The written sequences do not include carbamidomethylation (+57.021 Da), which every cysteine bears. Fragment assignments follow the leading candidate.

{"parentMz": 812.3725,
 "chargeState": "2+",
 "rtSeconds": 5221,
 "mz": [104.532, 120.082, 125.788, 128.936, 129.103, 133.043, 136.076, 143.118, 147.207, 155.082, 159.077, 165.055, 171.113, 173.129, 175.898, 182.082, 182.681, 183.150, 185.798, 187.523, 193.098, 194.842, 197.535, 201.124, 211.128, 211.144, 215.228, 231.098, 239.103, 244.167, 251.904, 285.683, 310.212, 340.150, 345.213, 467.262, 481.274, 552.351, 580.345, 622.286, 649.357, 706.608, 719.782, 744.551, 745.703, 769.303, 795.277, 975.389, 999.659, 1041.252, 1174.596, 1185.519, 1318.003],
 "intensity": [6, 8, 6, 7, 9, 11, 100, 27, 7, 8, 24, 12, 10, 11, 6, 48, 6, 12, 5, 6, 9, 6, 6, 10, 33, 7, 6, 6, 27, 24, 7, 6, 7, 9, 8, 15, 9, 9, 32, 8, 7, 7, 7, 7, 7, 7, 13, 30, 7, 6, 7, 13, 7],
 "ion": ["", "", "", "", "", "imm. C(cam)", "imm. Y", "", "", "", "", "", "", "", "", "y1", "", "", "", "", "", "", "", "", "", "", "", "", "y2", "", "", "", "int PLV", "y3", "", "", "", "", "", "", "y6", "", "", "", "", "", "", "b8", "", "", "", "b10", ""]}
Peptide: KYDGYTSCPLVTGY (90%)
Modifications: only the fixed ones | Calculated mass: 1622.7287 Da | Intensity explained: 36% | Bond coverage: 5 of 13 | Protein: Sulfide:quinone oxidoreductase, mitochondrial (SQOR, Q9Y6N5) | Protein positions: 372-385 | Measured neutral mass: 1622.730 Da | Cleavage: one end was not made by the enzyme | Order taken from the database: K1-C8, P9-L10

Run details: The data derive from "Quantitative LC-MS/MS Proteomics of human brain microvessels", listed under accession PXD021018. Sample organism: Homo sapiens. The peptides result from digestion with trypsin. Acquired on Q Exactive HF with HCD.